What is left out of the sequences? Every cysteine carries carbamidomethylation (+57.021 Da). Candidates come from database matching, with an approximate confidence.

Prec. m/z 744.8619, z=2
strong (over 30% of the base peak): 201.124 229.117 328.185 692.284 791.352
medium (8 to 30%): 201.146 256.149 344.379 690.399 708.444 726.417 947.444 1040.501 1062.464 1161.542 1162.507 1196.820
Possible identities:
1. DIVVDGVVNNDDSK [very likely]
PTMs: none
Calculated monoisotopic mass: 1487.7104 Da
Intensity explained: 70%
Labelled peaks: [(201.124, "a2"), (229.117, "b2"), (328.185, "b3"), (692.284, "y6"), (791.352, "y7"), (947.444, "y9"), (1062.464, "y10"), (1161.542, "y11")]

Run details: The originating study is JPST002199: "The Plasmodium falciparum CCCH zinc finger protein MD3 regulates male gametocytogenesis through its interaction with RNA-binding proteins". Sample conditions: organism: Plasmodium falciparum. The peptides result from digestion with trypsin. The fragments were produced by HCD.